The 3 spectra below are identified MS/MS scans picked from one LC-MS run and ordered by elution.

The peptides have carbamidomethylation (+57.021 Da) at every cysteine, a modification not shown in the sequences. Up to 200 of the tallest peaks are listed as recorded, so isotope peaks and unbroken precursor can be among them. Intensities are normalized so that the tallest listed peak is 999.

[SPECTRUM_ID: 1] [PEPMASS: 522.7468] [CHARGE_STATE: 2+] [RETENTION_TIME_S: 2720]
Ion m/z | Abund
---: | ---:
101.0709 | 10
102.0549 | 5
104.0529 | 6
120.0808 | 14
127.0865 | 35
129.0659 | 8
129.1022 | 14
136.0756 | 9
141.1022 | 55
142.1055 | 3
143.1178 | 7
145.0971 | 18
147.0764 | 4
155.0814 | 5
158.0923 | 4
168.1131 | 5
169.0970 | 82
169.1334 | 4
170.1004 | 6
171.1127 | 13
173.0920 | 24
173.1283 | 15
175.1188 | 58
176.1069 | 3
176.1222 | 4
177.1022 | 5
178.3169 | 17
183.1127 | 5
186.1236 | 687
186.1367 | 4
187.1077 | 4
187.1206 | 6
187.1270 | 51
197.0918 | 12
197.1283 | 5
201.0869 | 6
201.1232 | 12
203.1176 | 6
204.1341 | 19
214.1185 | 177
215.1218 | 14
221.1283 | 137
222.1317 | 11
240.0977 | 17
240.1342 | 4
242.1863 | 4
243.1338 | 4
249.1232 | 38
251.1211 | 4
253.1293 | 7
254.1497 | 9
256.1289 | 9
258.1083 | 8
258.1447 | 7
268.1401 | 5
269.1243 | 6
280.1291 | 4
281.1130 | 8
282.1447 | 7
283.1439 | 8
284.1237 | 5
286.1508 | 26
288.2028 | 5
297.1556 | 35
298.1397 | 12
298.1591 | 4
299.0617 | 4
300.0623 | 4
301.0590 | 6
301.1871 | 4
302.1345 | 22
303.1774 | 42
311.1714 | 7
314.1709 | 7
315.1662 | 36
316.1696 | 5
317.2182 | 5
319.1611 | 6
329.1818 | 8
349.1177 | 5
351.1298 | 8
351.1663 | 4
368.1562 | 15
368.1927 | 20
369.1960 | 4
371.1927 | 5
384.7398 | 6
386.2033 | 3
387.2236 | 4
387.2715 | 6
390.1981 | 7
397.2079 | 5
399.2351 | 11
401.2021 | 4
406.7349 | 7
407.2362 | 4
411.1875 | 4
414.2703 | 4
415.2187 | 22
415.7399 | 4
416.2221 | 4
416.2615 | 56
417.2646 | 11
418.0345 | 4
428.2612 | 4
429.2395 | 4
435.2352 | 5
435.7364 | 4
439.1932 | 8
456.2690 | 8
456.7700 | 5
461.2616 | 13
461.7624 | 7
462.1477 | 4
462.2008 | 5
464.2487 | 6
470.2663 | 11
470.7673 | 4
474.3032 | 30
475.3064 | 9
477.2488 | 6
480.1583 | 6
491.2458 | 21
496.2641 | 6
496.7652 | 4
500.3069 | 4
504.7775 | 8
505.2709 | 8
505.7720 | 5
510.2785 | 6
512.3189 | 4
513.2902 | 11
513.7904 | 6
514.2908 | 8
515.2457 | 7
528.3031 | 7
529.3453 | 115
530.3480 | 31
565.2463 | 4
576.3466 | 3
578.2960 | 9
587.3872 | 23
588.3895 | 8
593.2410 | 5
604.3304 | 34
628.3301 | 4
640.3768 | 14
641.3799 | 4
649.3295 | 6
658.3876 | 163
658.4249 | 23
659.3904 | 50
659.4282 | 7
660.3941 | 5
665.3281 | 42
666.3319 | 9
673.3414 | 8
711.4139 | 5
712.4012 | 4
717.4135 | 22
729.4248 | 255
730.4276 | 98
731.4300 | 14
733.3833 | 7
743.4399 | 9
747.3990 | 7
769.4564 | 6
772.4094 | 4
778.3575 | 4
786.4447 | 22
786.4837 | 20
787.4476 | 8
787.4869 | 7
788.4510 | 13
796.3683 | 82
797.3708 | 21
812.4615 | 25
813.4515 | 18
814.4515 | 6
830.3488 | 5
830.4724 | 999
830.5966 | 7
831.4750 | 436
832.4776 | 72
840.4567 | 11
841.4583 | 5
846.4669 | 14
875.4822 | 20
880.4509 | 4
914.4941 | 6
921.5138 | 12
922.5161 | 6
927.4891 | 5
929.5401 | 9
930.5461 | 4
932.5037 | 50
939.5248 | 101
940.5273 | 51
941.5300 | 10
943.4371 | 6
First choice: TFMSTCLKG - fairly confident
Fragment ions: 104.0529 is immonium M, 120.0808 is immonium F, 186.1236 is y2-H2O, 187.1077 is y2-NH3, 204.1341 is y2, 221.1283 is a2, 222.1317 is a2 13C, 249.1232 is b2, 317.2182 is y3, 477.2488 is y4, 578.2960 is y5, 665.3281 is y6, 666.3319 is y6 13C, 778.3575 is y7-H2O, 796.3683 is y7, 797.3708 is y7 13C, 943.4371 is y8
Likely also present: NVTAELIQR [z=2] - 175.1188 is y1, 214.1185 is b2, 303.1774 is y2, 315.1662 is b3, 386.2033 is b4, 416.2615 is y3, 515.2457 is b5, 529.3453 is y4, 628.3301 is b6, 658.3876 is y5, 729.4248 is y6, 830.4724 is y7, 929.5401 is y8

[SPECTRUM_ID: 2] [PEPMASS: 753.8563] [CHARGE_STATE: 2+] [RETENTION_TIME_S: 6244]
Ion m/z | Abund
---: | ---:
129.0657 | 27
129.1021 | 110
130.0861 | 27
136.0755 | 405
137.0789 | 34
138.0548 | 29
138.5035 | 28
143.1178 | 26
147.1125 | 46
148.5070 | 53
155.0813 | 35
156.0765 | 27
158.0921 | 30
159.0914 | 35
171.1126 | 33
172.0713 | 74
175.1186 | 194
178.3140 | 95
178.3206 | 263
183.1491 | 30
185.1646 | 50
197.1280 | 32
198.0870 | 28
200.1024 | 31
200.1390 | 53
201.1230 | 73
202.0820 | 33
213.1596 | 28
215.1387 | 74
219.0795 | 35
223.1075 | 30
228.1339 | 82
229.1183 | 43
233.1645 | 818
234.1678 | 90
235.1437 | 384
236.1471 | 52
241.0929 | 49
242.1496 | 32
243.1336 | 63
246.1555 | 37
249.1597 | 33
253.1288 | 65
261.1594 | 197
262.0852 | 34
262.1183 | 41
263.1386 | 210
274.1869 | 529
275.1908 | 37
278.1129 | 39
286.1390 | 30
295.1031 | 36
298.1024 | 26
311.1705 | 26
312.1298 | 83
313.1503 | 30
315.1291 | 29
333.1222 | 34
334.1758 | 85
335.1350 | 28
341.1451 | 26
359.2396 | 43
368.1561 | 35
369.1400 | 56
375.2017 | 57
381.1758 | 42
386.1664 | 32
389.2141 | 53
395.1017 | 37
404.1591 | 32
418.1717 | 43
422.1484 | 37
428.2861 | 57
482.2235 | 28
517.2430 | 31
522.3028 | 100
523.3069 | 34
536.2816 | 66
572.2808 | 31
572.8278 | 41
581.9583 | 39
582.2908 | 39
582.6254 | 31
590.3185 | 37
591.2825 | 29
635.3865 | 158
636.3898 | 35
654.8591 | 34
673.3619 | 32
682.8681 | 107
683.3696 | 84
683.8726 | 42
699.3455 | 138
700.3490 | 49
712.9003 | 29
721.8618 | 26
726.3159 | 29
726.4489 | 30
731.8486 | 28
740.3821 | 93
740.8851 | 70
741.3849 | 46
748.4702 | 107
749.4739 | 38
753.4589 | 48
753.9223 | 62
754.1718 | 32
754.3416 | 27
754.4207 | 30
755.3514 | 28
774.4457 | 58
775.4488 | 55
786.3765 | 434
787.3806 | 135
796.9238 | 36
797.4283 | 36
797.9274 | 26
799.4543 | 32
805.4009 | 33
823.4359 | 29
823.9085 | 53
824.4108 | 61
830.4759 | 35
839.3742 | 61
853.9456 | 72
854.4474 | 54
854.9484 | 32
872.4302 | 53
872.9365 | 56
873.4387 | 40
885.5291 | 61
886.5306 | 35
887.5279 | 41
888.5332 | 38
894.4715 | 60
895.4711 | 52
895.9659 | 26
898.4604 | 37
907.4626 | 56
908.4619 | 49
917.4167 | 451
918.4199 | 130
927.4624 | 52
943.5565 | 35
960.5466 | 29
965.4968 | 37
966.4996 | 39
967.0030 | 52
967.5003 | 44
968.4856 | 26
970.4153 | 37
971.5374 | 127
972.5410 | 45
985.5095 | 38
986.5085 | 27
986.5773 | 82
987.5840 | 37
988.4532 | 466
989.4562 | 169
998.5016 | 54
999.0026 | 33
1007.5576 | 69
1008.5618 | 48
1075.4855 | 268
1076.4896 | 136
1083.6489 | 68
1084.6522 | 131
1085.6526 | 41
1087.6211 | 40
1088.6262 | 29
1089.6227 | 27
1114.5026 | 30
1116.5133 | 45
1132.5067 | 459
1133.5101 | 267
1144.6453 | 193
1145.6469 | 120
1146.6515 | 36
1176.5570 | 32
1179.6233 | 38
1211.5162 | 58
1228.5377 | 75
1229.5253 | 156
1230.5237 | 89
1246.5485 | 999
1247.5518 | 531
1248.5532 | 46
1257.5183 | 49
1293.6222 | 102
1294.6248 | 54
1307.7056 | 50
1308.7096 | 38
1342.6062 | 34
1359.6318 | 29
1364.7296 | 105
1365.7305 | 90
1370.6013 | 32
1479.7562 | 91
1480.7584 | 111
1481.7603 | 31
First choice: FINGSAMSYFDVR - confident
Fragment ions: 136.0755 is immonium Y, 137.0789 is immonium Y 13C, 158.0921 is y1-NH3, 172.0713 is int NG, 175.1186 is y1, 200.1390 is int IN-CO, 219.0795 is int MS, 228.1339 is int IN, 233.1645 is a2, 234.1678 is a2 13C, 261.1594 is b2, 274.1869 is y2, 275.1908 is y2 13C, 375.2017 is b3, 389.2141 is y3, 536.2816 is y4, 572.2808 is b6-H2O, 699.3455 is y5, 700.3490 is y5 13C, 786.3765 is y6, 787.3806 is y6 13C, 917.4167 is y7, 918.4199 is y7 13C, 988.4532 is y8, 989.4562 is y8 13C, 1075.4855 is y9, 1076.4896 is y9 13C, 1114.5026 is y10-H2O, 1132.5067 is y10, 1133.5101 is y10 13C, 1228.5377 is y11-H2O, 1229.5253 is y11-NH3, 1230.5237 is y11-NH3 13C, 1246.5485 is y11, 1247.5518 is y11 13C, 1248.5532 is y11 13C2, 1342.6062 is y12-NH3, 1359.6318 is y12

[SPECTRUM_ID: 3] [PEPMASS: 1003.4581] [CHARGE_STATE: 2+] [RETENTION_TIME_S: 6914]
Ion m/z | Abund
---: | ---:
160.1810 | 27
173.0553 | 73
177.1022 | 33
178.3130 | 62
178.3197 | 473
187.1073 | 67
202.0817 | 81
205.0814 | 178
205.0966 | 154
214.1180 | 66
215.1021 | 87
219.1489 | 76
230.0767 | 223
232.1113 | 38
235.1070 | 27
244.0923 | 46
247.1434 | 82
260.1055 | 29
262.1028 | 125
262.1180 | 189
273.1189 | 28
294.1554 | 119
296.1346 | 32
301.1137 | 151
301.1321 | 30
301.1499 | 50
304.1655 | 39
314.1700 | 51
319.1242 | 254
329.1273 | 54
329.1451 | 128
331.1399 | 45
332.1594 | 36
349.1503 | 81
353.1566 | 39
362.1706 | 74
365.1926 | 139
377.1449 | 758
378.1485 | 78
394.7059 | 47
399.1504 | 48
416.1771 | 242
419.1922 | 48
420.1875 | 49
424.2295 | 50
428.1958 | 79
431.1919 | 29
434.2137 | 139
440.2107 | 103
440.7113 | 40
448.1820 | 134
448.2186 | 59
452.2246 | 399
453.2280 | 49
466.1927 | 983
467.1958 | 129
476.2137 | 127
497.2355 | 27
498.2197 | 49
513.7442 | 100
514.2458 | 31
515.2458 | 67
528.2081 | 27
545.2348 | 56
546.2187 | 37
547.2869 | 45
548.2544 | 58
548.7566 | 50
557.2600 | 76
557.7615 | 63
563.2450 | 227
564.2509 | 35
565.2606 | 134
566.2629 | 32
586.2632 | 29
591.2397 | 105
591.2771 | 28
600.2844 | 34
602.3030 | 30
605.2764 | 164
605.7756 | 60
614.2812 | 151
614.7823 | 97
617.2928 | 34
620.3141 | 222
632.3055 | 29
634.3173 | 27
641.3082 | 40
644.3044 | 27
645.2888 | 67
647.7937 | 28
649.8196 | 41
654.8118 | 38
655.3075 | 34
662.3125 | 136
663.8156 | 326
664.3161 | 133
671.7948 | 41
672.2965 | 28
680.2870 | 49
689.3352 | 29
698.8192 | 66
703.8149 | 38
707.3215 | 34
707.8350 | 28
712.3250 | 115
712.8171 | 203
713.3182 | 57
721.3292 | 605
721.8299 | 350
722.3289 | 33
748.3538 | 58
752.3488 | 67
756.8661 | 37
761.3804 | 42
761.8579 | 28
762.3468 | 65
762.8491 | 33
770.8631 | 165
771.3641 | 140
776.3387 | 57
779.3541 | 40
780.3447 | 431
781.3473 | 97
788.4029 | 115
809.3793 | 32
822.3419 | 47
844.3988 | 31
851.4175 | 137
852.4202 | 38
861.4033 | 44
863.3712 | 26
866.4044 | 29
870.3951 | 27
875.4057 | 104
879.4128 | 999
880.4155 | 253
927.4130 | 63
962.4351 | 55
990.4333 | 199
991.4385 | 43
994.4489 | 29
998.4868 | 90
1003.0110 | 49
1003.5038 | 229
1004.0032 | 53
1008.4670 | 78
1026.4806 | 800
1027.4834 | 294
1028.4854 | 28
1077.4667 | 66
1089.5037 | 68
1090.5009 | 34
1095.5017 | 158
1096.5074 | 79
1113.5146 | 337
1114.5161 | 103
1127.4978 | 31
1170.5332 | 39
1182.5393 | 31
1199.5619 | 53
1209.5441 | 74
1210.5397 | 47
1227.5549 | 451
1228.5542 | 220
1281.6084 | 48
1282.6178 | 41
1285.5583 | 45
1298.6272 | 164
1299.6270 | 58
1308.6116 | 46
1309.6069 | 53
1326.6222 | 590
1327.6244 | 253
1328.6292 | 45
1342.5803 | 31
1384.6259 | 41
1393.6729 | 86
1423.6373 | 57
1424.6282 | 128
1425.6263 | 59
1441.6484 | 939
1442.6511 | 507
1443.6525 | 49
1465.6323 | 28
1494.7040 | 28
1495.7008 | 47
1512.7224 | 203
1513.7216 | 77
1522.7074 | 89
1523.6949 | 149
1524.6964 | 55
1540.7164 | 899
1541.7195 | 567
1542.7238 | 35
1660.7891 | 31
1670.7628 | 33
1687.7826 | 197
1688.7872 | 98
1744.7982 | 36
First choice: VGHASPACVFSNVDVFGGDA - confident
Fragment ions: 173.0553 is int GD, 177.1022 is int FG-CO, 187.1073 is int VD-CO, 202.0817 is int SN, 205.0814 is y2, 205.0966 is int FG, 214.1180 is int NV, 215.1021 is int VD, 219.1489 is int VF-CO, 230.0767 is int GGD, 232.1113 is int CV-CO, 235.1070 is int FS, 244.0923 is y3-H2O, 247.1434 is int VF, 260.1055 is int CV, 262.1028 is y3, 262.1180 is int FGG, 294.1554 is b3, 296.1346 is int HAS, 301.1137 is y4-H2O, 301.1499 is int SNV, 304.1655 is int VFG, 314.1700 is int VDV, 319.1242 is y4, 329.1273 is int PAC, 329.1451 is int NVD, 331.1399 is int ACV, 349.1503 is int FSN, 353.1566 is int GHAS, 362.1706 is int DVF, 365.1926 is b4, 377.1449 is int FGGD, 378.1485 is int FGGD 13C, 416.1771 is int SNVD, 419.1922 is int DVFG, 424.2295 is a5, 428.1958 is int PACV, 434.2137 is b5-H2O, 448.1820 is y5-H2O, 448.2186 is int VFSN, 452.2246 is b5, 453.2280 is b5 13C, 466.1927 is y5, 467.1958 is y5 13C, 513.7442 is b10++, 514.2458 is b10++ 13C, 548.2544 is b11-H2O++, 548.7566 is b11-H2O++ 13C, 557.2600 is b11++, 557.7615 is b11++ 13C, 565.2606 is y6, 566.2629 is y6 13C, 602.3030 is b7-H2O, 605.2764 is b12-H2O++, 605.7756 is b12-H2O++ 13C, 614.2812 is b12++, 614.7823 is b12++ 13C, 620.3141 is b7, 654.8118 is b13-H2O++, 655.3075 is b13-H2O++ 13C, 663.8156 is b13++, 664.3161 is b13++ 13C, 680.2870 is y7, 712.3250 is b14-H2O++, 712.8171 is b14-NH3++, 713.3182 is b14-NH3++ 13C, 721.3292 is b14++, 721.8299 is b14++ 13C, 722.3289 is b14++ 13C2, 752.3488 is a8, 761.8579 is b15-H2O++, 770.8631 is b15++, 771.3641 is b15++ 13C, 779.3541 is y8, 780.3447 is b8, 781.3473 is b8 13C, 844.3988 is b16++, 851.4175 is a9, 852.4202 is a9 13C, 861.4033 is b9-H2O, 879.4128 is b9, 880.4155 is b9 13C, 994.4489 is p-H2O++, 998.4868 is a10, 1008.4670 is b10-H2O, 1026.4806 is b10, 1027.4834 is b10 13C, 1028.4854 is b10 13C2, 1095.5017 is b11-H2O, 1096.5074 is b11-H2O 13C, 1113.5146 is b11, 1114.5161 is b11 13C, 1127.4978 is y11, 1199.5619 is a12, 1209.5441 is b12-H2O, 1210.5397 is b12-H2O 13C, 1227.5549 is b12, 1228.5542 is b12 13C, 1298.6272 is a13, 1299.6270 is a13 13C, 1308.6116 is b13-H2O, 1309.6069 is b13-NH3, 1326.6222 is b13, 1327.6244 is b13 13C, 1328.6292 is b13 13C2, 1423.6373 is b14-H2O, 1424.6282 is b14-NH3, 1425.6263 is b14-NH3 13C, 1441.6484 is b14, 1442.6511 is b14 13C, 1443.6525 is b14 13C2, 1512.7224 is a15, 1513.7216 is a15 13C, 1522.7074 is b15-H2O, 1523.6949 is b15-NH3, 1524.6964 is b15-NH3 13C, 1540.7164 is b15, 1541.7195 is b15 13C, 1542.7238 is b15 13C2, 1670.7628 is b16-NH3, 1687.7826 is b16, 1688.7872 is b16 13C, 1744.7982 is b17

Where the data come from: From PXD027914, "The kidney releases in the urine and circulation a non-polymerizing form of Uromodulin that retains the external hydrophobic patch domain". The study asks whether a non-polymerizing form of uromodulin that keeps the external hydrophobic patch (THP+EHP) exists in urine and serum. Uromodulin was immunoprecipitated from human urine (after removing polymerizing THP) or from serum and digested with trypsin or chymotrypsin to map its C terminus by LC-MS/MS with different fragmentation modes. Sample conditions: organism: Homo sapiens; method: Orbitrap Fusion Lumos, trypsin digest, EThcD. Digestion protease: trypsin. Method used for fragmentation: HCD.